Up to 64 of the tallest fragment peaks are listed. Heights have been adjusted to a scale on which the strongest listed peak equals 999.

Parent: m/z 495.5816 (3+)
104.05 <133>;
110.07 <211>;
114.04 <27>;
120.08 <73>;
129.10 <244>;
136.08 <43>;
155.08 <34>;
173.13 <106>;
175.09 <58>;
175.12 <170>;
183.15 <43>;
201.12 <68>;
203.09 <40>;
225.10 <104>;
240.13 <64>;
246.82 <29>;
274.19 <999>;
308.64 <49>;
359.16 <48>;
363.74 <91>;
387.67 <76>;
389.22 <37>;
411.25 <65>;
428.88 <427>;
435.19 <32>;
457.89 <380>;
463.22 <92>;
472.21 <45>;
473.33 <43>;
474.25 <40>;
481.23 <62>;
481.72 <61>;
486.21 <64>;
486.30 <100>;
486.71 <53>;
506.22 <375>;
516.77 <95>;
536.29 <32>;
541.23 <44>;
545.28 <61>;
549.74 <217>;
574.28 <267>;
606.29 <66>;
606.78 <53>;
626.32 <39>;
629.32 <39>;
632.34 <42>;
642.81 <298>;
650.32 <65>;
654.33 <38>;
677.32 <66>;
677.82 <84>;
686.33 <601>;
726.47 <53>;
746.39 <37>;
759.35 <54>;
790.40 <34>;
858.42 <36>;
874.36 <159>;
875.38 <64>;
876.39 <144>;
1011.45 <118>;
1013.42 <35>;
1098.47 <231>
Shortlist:
- ISHDRPEFNDVR: almost certain, 99%
Mods: none; Matched intensity: 54%; Bonds covered: 8 of 11; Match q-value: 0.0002; From protein: UPF0229 protein ABC1477 (DEACI_1901, A0A8S0XWT2); Residues: 145-156; Taxon: Acididesulfobacillus acetoxydans; Measured neutral mass: 1483.723 Da
Ions assigned:
* 110.07 = immonium H
* 120.08 = immonium F
* 173.13 = a2
* 175.12 = y1
* 201.12 = b2
* 225.10 = SH internal
* 274.19 = y2
* 389.22 = y3
* 428.88 = y10^3+
* 457.89 = y11^3+
* 516.77 = y8^2+
* 574.28 = y9^2+
* 606.29 = b10^2+
* 642.81 = y10^2+
* 650.32 = y5
* 677.32 = y11-18^2+
* 677.82 = y11-17^2+
* 686.33 = y11^2+
* 858.42 = y7-18

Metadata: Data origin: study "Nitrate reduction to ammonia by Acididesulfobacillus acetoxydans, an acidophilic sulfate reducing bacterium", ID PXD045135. The specimen is from Acididesulfobacillus acetoxydans. Recorded for this sample: strain: DSM 29876; material: cells; medium: anoxic basal medium with glycerol and yeast extract; time: mid-exponential phase; treatment: sulfate as electron acceptor (20 mM sulfate). Protein digestion was performed with trypsin. How were the spectra acquired? On Orbitrap Exploris 480, using HCD.